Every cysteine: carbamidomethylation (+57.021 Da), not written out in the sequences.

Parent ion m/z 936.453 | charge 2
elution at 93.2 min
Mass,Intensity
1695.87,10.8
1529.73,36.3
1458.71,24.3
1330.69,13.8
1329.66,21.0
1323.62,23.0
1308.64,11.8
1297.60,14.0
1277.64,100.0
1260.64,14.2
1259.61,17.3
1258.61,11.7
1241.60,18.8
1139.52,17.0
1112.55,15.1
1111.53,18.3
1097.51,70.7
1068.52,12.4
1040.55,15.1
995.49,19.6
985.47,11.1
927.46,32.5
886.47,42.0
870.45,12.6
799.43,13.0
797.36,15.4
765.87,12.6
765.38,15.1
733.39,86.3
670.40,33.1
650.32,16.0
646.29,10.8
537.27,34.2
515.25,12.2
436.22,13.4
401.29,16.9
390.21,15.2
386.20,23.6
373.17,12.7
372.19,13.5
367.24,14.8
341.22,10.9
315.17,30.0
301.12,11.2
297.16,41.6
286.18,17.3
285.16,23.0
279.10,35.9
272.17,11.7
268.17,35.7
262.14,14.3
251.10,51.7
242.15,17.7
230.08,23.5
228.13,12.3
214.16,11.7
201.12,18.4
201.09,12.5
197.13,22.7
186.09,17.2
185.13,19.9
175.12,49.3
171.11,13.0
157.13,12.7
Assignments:
b3: 230.08
int GIA: 242.15
y2: 262.14
y3-H2O: 372.19
y3-NH3: 373.17
y3: 390.21
y4: 537.27
y6: 733.39
y13^2: 765.38
b15-NH3^2: 797.36
y7: 870.45
y8: 927.46
y9: 1040.55
b11: 1139.52
y10-NH3: 1241.60
y10: 1258.61
y10 iso1: 1259.61
y11: 1329.66
y12: 1458.71
y13: 1529.73
Suggested sequence: GDGIAEAW[+31.9898]LGHPVFQDK
Confidence: 0.90
Order not shown by the fragments: G1-G3, P12-V13, D16-K17

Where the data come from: The peptides come from proteins digested with trypsin. Instrument = Q Exactive.